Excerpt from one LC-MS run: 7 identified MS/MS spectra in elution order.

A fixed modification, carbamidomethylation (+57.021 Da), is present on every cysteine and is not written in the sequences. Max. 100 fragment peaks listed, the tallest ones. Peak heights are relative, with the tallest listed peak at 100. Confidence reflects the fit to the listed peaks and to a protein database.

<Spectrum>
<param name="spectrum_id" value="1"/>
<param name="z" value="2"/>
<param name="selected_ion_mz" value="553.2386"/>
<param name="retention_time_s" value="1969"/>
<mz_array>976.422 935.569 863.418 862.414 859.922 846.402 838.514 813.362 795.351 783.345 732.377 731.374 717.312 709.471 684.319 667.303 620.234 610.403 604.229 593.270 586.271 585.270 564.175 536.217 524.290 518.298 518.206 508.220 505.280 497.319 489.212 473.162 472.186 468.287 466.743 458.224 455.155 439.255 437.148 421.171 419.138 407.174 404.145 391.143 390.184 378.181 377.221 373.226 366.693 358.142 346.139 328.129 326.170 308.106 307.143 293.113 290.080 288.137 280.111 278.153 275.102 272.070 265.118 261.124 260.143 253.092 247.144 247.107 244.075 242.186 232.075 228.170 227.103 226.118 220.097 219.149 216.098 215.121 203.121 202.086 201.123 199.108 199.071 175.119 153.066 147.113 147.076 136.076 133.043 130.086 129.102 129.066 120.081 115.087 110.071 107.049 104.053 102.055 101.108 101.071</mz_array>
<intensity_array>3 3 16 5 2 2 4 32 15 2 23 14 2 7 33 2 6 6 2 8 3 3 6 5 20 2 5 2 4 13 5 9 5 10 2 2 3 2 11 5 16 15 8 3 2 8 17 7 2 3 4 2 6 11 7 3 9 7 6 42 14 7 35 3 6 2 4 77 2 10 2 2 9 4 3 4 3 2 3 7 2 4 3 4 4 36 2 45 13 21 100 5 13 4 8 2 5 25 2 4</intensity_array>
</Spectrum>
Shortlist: {"EYECFVMK": "confident"}
PTMs: only the fixed ones | Matched intensity: 56% | From protein: Beta-taxilin (TXLNB, Q8N3L3) | Location: 429-436 | Protein's organism: Homo sapiens
Peaks accounted for: y1 147.11; y2 278.15; y3 377.22; y4 524.29; y5 684.32; y6 813.36; y7 976.42; b2 293.11; y1-H2O 129.10; y1-NH3 130.09; y2-H2O 260.14; y2-NH3 261.12; y6-H2O 795.35; b2-H2O 275.10; b3-H2O 404.15; b4-H2O 564.18; a1 102.06; a2 265.12; CFV internal 407.17; ECF-H2O internal 419.14; ECF internal 437.15; ECFV internal 536.22; immonium K 101.11; immonium M 104.05; immonium F 120.08; immonium C(cam) 133.04; immonium Y 136.08

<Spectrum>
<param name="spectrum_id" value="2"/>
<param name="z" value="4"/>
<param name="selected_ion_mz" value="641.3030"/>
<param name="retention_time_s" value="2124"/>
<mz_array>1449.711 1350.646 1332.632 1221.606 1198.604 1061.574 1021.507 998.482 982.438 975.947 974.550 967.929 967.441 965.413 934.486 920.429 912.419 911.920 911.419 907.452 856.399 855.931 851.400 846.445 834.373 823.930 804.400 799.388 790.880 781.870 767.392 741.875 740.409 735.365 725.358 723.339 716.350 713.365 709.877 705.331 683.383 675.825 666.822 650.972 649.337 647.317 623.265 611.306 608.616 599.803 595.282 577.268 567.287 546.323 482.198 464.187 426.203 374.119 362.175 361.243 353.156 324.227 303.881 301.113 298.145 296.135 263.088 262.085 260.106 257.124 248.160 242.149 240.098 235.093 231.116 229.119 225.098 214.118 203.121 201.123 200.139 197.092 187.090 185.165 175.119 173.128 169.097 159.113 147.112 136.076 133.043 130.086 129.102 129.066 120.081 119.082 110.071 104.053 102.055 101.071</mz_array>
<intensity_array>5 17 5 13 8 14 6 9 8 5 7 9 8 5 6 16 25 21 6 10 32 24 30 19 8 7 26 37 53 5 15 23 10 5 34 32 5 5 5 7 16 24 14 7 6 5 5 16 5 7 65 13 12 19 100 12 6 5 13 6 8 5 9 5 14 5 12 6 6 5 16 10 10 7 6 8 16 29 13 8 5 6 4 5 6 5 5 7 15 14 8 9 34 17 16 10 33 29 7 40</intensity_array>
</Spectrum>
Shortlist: {"HSAGELQQMMVECSKYHGQLTK": "confident"}
PTMs: only the fixed ones | Matched intensity: 72% | From protein: Carnitine O-palmitoyltransferase 2, mitochondrial (CPT2, P23786) | Location: 523-544 | Protein's organism: Homo sapiens
Peaks accounted for: y1 147.11; y2 248.16; y3 361.24; y5 546.32; y6 683.38; y7 846.45; y9 1061.57; y10 1221.61; y10^2 611.31; y11 1350.65; y11^2 675.83; y12 1449.71; y12^2 725.36; y13^2 790.88; y14^2 856.40; y15^2 920.43; b2 225.10; b3 296.14; b4 353.16; b5 482.20; b6 595.28; b6^2 298.15; b7 723.34; b7^2 362.18; b8 851.40; b8^2 426.20; b9 982.44; y1-H2O 129.10; y1-NH3 130.09; y11-H2O 1332.63; y11-H2O^2 666.82; y12-H2O^2 716.35; y13-H2O^2 781.87; y15-H2O^2 911.42; y15-NH3^2 911.92; y16-NH3^2 975.95; b5-H2O 464.19; b6-H2O 577.27; b7-H2O 705.33; b8-NH3 834.37; b9-NH3 965.41; a6 567.29; AG internal 129.07; VE-CO internal 201.12; MV-CO internal 203.12; VE internal 229.12; MV internal 231.12; MM-CO internal 235.09; LQ internal 242.15; QQ internal 257.12; QM internal 260.11; MM internal 263.09; immonium Q 101.07; immonium E 102.06; immonium M 104.05; immonium H 110.07; immonium C(cam) 133.04; immonium Y 136.08; y15-NH3^2 iso1 912.42

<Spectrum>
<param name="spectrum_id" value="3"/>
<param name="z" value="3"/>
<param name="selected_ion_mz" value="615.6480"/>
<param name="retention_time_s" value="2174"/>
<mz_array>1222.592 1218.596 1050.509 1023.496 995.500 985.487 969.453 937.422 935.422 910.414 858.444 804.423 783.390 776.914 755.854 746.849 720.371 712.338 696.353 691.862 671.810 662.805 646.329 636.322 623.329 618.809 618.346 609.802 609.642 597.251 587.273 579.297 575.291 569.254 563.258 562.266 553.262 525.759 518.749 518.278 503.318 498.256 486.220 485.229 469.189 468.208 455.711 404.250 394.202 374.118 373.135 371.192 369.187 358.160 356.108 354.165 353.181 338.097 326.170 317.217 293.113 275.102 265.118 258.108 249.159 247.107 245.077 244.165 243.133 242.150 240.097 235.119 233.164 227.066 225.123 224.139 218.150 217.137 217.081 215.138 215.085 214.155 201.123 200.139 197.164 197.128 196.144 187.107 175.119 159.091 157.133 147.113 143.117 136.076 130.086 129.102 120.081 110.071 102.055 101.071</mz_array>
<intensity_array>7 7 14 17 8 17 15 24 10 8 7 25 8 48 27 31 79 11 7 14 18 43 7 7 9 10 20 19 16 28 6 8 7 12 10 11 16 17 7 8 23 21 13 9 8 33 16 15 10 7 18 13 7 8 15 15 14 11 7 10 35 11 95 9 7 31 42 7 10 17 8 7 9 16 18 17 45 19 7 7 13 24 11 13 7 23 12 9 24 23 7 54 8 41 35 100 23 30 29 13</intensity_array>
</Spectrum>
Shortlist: {"EYIGHRDGIWDVSVAK": "confident"}
PTMs: none | Matched intensity: 52% | From protein: WD repeat-containing protein 37 (WDR37, Q9Y2I8) | Location: 151-166 | Protein's organism: Homo sapiens
Peaks accounted for: y1 147.11; y2 218.15; y3 317.22; y4 404.25; y5 503.32; y6 618.35; y7 804.42; y11^2 623.33; y12^2 691.86; y13^2 720.37; y14^2 776.91; y14^3 518.28; y15^2 858.44; b2 293.11; b11^2 671.81; y1-H2O 129.10; y1-NH3 130.09; y2-H2O 200.14; y2-NH3 201.12; y7-NH3^2 394.20; b2-H2O 275.10; b8-H2O 910.41; b8-H2O^2 455.71; b9-H2O 1023.50; b11-H2O^2 662.81; b12-H2O^2 712.34; b13-H2O^2 755.85; a1 102.06; a2 265.12; precursor-H2O^3 609.64; VS internal 187.11; immonium H 110.07; immonium Y 136.08; immonium W 159.09

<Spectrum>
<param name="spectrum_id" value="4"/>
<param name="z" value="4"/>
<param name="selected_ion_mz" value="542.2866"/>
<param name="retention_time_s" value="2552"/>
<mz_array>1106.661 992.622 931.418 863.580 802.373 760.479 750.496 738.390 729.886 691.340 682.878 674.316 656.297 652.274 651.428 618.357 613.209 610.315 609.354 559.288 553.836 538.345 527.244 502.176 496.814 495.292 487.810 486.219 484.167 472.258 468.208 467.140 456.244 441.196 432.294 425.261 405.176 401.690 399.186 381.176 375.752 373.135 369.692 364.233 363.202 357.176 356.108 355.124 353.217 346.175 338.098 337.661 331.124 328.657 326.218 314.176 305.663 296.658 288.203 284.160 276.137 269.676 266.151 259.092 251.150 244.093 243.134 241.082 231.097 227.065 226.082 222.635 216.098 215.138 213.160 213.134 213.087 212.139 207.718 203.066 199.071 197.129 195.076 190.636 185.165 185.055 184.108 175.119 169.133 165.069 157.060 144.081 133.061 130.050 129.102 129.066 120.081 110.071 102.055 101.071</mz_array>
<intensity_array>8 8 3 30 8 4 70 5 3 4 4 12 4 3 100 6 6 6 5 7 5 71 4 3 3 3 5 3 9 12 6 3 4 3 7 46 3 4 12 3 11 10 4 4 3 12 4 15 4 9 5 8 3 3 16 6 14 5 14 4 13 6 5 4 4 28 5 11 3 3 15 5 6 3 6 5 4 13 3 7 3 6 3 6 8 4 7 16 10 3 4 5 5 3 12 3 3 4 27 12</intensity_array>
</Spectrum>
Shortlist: {"M[+15.9949]KPVSDQEENELVILHLR": "confident"}
PTMs: oxidation on M1 | Matched intensity: 80% | From protein: TBC1 domain family member 4 (TBC1D4, O60343) | Location: 502-519 | Protein's organism: Homo sapiens
Peaks accounted for: y1 175.12; y2 288.20; y3 425.26; y3^2 213.13; y4 538.35; y4^2 269.68; y5 651.43; y5^2 326.22; y6 750.50; y6^2 375.75; y7 863.58; y7^2 432.29; y8 992.62; y8^2 496.81; y9 1106.66; y9^2 553.84; y10^2 618.36; y11^2 682.88; b2 276.14; b4 472.26; b5 559.29; b6 674.32; b6^2 337.66; b7 802.37; b7^2 401.69; b8 931.42; b11^2 652.27; y8-H2O^2 487.81; y10-H2O^2 609.35; y12-NH3^2 738.39; b2-CH4SO 212.14; b5-CH4SO 495.29; b6-CH4SO 610.32; b6-H2O^2 328.66; PV-CO internal 169.13; SD-H2O internal 185.06; LV-CO internal 185.17; PV internal 197.13; SD internal 203.07; LV internal 213.16; EL-CO internal 215.14; DQ-CO internal 216.10; EE-CO internal 231.10; EE-H2O internal 241.08; EL internal 243.13; DQ internal 244.09; LH internal 251.15; EE internal 259.09; PVS-H2O internal 266.15; PVS internal 284.16; SDQ internal 331.12; DQE-H2O internal 355.12; NEL internal 357.18; ILH internal 364.23; DQE internal 373.14; PVSD internal 399.19; NELV internal 456.24; ENEL internal 486.22; DQEE internal 502.18; PVSDQ internal 527.24; immonium Q 101.07; immonium E 102.06; immonium H 110.07

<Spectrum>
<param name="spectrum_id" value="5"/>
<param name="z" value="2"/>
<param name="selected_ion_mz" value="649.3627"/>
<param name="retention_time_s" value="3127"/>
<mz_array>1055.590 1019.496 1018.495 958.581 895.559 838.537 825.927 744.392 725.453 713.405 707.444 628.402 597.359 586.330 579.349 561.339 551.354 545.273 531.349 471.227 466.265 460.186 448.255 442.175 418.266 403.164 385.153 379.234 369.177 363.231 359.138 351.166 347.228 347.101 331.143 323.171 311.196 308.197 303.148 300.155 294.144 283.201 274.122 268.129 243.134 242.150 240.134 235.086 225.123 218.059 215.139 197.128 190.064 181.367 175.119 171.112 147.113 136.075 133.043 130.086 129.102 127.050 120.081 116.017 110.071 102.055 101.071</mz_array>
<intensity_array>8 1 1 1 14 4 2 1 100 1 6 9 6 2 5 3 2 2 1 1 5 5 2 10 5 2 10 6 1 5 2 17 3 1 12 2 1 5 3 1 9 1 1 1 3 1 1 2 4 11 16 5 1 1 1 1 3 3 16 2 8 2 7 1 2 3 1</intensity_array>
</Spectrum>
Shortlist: {"ELCGLPPIASLK": "confident"}
PTMs: only the fixed ones | Matched intensity: 75% | From protein: Inactive phospholipase C-like protein 1 (PLCL1, Q15111) | Location: 913-924 | Protein's organism: Homo sapiens
Peaks accounted for: y1 147.11; y3 347.23; y4 418.27; y5 531.35; y6 628.40; y7 725.45; y7^2 363.23; y8 838.54; y9 895.56; y10 1055.59; b2 243.13; b3 403.16; b4 460.19; y1-H2O 129.10; y1-NH3 130.09; y7-H2O 707.44; b2-H2O 225.12; b3-H2O 385.15; b4-H2O 442.18; a1 102.06; a2 215.14; GL internal 171.11; CG-CO internal 190.06; CG internal 218.06; LC internal 274.12; LPP internal 308.20; LCG internal 331.14; PPIA internal 379.23; PPIAS internal 466.27; PPIASL internal 579.35; immonium C(cam) 133.04

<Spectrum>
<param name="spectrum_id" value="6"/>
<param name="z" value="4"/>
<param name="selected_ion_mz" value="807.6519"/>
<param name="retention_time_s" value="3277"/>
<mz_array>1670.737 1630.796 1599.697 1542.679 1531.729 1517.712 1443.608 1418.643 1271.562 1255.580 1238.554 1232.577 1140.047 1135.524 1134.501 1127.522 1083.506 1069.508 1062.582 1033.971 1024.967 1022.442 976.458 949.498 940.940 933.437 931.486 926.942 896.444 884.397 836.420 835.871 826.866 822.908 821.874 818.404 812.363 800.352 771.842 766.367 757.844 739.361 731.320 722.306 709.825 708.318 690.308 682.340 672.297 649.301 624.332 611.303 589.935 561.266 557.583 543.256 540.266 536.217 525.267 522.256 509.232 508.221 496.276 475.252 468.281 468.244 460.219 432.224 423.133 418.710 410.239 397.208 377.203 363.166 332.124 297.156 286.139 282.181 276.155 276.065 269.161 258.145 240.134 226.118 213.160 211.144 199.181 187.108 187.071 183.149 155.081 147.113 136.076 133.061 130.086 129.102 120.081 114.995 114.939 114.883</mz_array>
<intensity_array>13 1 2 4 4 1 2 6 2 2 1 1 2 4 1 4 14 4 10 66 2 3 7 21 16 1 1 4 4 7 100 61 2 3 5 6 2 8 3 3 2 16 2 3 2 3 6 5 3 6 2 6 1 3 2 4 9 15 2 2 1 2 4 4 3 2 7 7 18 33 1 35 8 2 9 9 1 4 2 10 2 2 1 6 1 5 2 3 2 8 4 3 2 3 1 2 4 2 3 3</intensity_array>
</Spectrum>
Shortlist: {"DCFIIYQGHHGDVGAPIADVILPGAAYTEK": "confident"}
PTMs: only the fixed ones | Matched intensity: 83% | From protein: NADH-ubiquinone oxidoreductase 75 kDa subunit, mitochondrial (NDUFS1, P28331) | Location: 563-592 | Protein's organism: Homo sapiens
Peaks accounted for: y1 147.11; y2 276.16; y3 377.20; y4 540.27; y5 611.30; y6 682.34; y7 739.36; y8 836.42; y8^2 418.71; y9 949.50; y9^2 475.25; y10 1062.58; b2 276.07; b3 423.13; b4 536.22; b5 649.30; b6 812.36; b9 1134.50; b10 1271.56; b12 1443.61; b12^2 722.31; b13 1542.68; b13^2 771.84; b14 1599.70; b14^2 800.35; b15 1670.74; b15^2 835.87; b15^3 557.58; b16^2 884.40; b16^3 589.94; b17^2 940.94; b18^2 976.46; b19^2 1033.97; b20^2 1083.51; b21^2 1140.05; y1-H2O 129.10; y1-NH3 130.09; y2-H2O 258.15; y4-H2O 522.26; y8-H2O 818.40; y9-H2O 931.49; b15-H2O^2 826.87; b19-H2O^2 1024.97; a4 508.22; PG internal 155.08; PI-CO internal 183.15; AD internal 187.07; PI internal 211.14; VI internal 213.16; GAP internal 226.12; API internal 282.18; ADV internal 286.14; PGAA internal 297.16; GAAY internal 363.17; PIAD internal 397.21; PGAAY internal 460.22; PIADV internal 496.28; PGAAYT internal 561.27; immonium F 120.08; immonium Y 136.08

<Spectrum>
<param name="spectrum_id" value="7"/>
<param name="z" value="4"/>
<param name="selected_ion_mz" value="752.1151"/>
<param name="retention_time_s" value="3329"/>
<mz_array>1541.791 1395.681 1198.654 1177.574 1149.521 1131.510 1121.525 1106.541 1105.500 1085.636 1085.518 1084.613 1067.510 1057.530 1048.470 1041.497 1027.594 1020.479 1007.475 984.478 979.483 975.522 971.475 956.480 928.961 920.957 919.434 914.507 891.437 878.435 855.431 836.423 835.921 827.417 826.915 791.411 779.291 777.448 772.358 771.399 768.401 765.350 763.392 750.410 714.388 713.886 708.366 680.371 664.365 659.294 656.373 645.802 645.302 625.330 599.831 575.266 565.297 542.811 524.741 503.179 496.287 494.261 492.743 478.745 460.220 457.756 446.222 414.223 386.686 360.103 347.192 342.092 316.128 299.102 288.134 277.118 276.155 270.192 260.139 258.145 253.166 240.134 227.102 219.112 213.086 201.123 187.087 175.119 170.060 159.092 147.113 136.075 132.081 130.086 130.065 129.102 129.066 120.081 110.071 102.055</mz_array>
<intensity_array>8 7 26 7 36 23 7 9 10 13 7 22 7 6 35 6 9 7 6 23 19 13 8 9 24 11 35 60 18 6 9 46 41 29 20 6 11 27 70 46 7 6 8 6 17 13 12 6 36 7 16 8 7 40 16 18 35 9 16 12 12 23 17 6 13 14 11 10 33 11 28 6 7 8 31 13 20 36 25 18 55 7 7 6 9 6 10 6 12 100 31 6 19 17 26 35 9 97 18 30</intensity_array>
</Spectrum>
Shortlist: {"LRPEEM[+15.9949]FETWEDDLNGIHIVAFAEK": "confident"}
PTMs: oxidation on M6 | Matched intensity: 83% | From protein: Calsequestrin-2 (CASQ2, O14958) | Location: 252-276 | Protein's organism: Homo sapiens
Peaks accounted for: y1 147.11; y2 276.16; y3 347.19; y4 494.26; y5 565.30; y6 664.37; y7 777.45; y8 914.51; y8^2 457.76; y9 1027.59; y10 1084.61; y10^2 542.81; y11 1198.65; y11^2 599.83; y12^2 656.37; y13^2 713.89; y14 1541.79; y14^2 771.40; y15^2 835.92; y16^2 928.96; y17^2 979.48; b2 270.19; b4 496.29; b5 625.33; b6 772.36; b6^2 386.69; b7 919.43; b7^2 460.22; b8 1048.47; b8^2 524.74; b9 1149.52; b9^2 575.27; y1-H2O 129.10; y1-NH3 130.09; y2-H2O 258.15; y15-H2O^2 826.92; b2-NH3 253.17; b3-H2O^2 175.12; b4-NH3^2 240.13; b6-CH4SO 708.37; b7-CH4SO 855.43; b8-CH4SO 984.48; b9-CH4SO 1085.52; b9-H2O 1131.51; b10-H2O^2 659.29; a7 891.44; a8 1020.48; a9 1121.53; AF internal 219.11; PE internal 227.10; TW-CO internal 260.14; FE internal 277.12; TW internal 288.13; WE internal 316.13; EDD-H2O internal 342.09; EDD internal 360.10; PEEM[+15.9949] internal 503.18; PEEM[+15.9949]FE internal 779.29; immonium E 102.06; immonium H 110.07; immonium F 120.08; immonium W 159.09; y13^2 iso1 714.39; y15-H2O^2 iso1 827.42; y15^2 iso1 836.42

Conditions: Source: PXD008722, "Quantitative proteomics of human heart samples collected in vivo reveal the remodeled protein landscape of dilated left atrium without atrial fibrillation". The origin of the sample is Homo sapiens. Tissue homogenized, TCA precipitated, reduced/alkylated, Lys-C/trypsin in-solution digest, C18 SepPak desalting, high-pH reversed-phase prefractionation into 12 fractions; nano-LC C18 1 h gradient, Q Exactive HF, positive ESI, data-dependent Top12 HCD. Digestion protease: trypsin. Method used for fragmentation: HCD.